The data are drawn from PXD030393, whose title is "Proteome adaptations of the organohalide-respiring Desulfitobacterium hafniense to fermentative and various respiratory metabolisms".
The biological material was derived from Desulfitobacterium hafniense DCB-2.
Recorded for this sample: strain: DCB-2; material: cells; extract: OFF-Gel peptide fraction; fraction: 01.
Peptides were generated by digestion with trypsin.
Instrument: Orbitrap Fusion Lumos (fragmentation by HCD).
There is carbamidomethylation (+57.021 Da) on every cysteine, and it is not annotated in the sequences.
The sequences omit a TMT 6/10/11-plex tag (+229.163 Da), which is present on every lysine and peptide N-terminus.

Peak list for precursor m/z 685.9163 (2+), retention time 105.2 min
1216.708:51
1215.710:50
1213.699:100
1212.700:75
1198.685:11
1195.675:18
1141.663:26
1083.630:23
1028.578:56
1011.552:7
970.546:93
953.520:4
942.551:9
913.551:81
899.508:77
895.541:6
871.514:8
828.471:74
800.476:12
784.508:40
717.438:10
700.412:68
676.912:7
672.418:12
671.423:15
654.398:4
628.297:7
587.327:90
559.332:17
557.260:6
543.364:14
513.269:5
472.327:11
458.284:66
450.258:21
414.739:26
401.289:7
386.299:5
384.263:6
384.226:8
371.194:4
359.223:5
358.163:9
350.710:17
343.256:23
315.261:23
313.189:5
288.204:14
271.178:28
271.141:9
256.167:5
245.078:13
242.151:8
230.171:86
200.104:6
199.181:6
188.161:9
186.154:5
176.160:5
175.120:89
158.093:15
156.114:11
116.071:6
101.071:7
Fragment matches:
y1: 175.120
y2: 288.204
y3: 401.289
y4: 472.327
y5: 543.364
y6: 671.423
y7: 784.508
y8: 913.551
y9: 1028.578
b1: 343.256
b2: 458.284
b3: 587.327
b4: 700.412
b5: 828.471
b6: 899.508
b7: 970.546
b8: 1083.630
y1-NH3: 158.093
y2-NH3: 271.178
y3-NH3: 384.263
y6-NH3: 654.398
y8-H2O: 895.541
y9-NH3: 1011.552
b7-NH3: 953.520
a1: 315.261
a3: 559.332
a4: 672.418
a5: 800.476
a6: 871.514
a7: 942.551
p-H2O^2: 676.912
int(QA): 200.104
int(LQ): 242.151
int(DE): 245.078
int(AAI): 256.167
int(QAA): 271.141
int(LQA): 313.189
int(DEL): 358.163
int(ELQ): 371.194
int(LQAA): 384.226
immonium Q: 101.071
tag ion: 230.171
Interpretation: LDELQAAILR
Assignment confidence: near certain
Alternatives: none
Modified residues: only the fixed ones
Elemental formula: C58[13C]4H108N15[15N]O18
Monoisotopic mass: 1369.8132 Da
Cleavages seen: 9 of 9
From protein: Glutamine--scyllo-inositol transaminase (Dhaf_4493, B8FWJ6)
Position in protein: 231-240
Species: Desulfitobacterium hafniense